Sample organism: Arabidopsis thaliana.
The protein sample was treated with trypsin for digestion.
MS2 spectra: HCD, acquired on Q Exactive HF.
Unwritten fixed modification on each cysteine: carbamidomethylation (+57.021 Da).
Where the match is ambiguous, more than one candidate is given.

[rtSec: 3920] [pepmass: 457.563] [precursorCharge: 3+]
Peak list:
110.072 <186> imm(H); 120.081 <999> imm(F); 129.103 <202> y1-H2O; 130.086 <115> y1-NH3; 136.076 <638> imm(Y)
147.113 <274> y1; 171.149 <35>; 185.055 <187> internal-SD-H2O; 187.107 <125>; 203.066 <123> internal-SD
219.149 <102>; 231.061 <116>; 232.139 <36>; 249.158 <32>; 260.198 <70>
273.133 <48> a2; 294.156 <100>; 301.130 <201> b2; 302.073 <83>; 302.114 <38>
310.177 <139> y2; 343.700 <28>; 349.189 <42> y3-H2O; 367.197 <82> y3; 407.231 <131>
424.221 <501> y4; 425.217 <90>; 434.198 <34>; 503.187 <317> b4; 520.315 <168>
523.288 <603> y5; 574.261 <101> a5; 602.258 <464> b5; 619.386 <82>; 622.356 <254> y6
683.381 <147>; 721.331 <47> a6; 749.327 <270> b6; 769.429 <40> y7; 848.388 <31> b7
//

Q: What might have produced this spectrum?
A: HYSDVFVVGGYK
Reliability: 99%